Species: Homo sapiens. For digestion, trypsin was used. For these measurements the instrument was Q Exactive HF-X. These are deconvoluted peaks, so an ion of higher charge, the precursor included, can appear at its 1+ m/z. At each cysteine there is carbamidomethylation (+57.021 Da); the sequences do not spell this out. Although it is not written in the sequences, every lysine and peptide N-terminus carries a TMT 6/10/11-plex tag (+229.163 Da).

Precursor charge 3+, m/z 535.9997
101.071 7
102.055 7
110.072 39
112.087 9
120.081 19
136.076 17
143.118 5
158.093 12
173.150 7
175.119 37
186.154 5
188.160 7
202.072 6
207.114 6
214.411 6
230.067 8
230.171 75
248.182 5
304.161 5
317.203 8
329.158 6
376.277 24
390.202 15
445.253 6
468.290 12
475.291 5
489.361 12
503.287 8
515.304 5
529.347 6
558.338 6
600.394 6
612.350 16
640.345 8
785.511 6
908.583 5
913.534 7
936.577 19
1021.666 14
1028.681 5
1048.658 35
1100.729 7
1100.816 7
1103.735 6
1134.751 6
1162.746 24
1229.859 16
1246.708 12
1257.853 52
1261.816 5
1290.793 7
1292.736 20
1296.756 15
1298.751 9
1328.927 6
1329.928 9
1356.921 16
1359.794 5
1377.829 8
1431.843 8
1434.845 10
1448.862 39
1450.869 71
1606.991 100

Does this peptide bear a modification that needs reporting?
Modifications to report: none.

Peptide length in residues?
10 residues long.

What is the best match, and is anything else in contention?
1. SFNKLIVNGR (99%)

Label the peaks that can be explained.
y1 (175.119), y4 (445.253), y5 (558.338), y7 (1028.681), b1 (317.203), b4^2 (468.290), b5 (1048.658), y1-NH3 (158.093), y3-NH3 (329.158), Imm-R-NH3 (112.087), Imm-F (120.081), cleaved tag (230.171)

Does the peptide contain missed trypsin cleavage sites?
The missed-cleavage count is 1, with no cut after K4.

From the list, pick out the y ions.
y1, y4, y5 and y7.

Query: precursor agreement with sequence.
The expected m/z is 535.9995, making the error +0.3 ppm.